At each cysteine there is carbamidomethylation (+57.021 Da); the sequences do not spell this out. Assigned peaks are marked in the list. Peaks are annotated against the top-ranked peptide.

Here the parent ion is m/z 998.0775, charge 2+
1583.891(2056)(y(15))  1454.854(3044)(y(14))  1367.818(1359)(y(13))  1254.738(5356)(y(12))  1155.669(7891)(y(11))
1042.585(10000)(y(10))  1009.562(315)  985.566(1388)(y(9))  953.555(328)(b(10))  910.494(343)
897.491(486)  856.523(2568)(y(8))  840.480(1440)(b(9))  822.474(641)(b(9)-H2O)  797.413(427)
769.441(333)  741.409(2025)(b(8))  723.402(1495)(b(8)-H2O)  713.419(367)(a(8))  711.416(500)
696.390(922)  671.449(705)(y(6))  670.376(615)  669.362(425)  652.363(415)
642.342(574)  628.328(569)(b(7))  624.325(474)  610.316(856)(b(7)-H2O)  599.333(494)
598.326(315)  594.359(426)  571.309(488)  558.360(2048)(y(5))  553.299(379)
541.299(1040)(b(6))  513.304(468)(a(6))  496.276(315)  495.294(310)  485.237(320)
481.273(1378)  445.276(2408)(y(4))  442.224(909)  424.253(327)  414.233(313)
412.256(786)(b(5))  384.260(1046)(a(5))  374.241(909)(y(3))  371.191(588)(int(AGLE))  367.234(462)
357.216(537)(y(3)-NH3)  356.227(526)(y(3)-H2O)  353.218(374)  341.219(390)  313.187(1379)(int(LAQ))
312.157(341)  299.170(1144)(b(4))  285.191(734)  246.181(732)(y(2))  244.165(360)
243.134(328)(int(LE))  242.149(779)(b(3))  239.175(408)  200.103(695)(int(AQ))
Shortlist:
* VAAGLESLVLGEGQILAQVK 99%
Modifications: none; Error: -0.4 ppm; Backbone bonds with an ion: 15 of 19; Source protein: Glutamyl-tRNA reductase (hemA, B1XLK6); Stretches of unproven order: V1-A3, G13-Q14, V19-K20

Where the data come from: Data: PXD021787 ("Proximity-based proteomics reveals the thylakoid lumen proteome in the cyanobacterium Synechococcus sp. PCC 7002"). The study's record names Synechococcus sp. and Picosynechococcus sp. PCC 7002. Conditions of this sample: strain: PCC 7002; material: cells; medium: A+ medium, 37 °C, continuous light; treatment: biotin-phenol 2.5 mM 30 min then H2O2 10 mM 1 min (APEX2 labelling); extract: streptavidin enrichment of biotinylated proteins, on-bead trypsin digest. Digestion enzyme: trypsin. Source instrument: Q Exactive HF-X. Multiply charged fragments may be listed at their singly charged m/z, since the data were charge-deconvoluted.